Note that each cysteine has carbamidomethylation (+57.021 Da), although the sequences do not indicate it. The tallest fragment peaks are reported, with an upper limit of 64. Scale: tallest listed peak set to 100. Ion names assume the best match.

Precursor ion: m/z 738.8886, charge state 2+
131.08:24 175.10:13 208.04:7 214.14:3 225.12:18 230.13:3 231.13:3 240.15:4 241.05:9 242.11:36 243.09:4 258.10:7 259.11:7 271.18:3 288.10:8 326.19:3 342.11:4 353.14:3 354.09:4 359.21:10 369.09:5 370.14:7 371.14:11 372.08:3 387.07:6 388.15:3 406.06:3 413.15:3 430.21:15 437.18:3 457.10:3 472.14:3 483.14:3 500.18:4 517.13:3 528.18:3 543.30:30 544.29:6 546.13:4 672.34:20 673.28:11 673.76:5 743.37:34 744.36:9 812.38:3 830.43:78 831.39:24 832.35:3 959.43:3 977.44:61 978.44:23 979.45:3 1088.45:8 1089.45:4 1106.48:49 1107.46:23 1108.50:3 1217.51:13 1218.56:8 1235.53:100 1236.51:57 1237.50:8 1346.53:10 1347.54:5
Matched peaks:
175.10 → y1+
214.14 → a2+
225.12 → b2-NH3+
242.11 → b2+
271.18 → y2-NH3+
288.10 → y2+
342.11 → y3-NH3+
353.14 → b3-H2O+
354.09 → b3-NH3+
359.21 → y3+
371.14 → b3+
372.08 → b3+ 13C
413.15 → y4-NH3+
430.21 → y4+
472.14 → a4+
483.14 → b4-NH3+
500.18 → b4+
543.30 → y5+
544.29 → y5+ 13C
672.34 → y6+
673.28 → y6+ 13C
743.37 → y7+
744.36 → y7+ 13C
812.38 → y8-H2O+
830.43 → y8+
831.39 → y8+ 13C
959.43 → y9-H2O+
977.44 → y9+
978.44 → y9+ 13C
1088.45 → y10-H2O+
1106.48 → y10+
1107.46 → y10+ 13C
1217.51 → y11-H2O+
1235.53 → y11+
1236.51 → y11+ 13C
1346.53 → y12-NH3+
1347.54 → y12-NH3+ 13C
Proposed sequence: LQEEFSAELAALR
Estimated probability: 99%
Other candidates: -
PTMs: none
Formula: C65H105N17O22
Monoisotopic mass: 1475.7620 Da
Precursor error: +0.4 ppm
Cleavages seen: 11 of 12
Protein match: Carbohydrate-selective porin OprB (Tery_4465, Q10WC2)
Observed mass: 1475.763 Da
Residues the ladder does not order: L1-Q2

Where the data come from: The sample is from Trichodesmium erythraeum IMS101. Experimental condition: strain: IMS101. Protease: trypsin. MS/MS acquired on Orbitrap Fusion. Fragment m/z values are accurate only to about 0.5.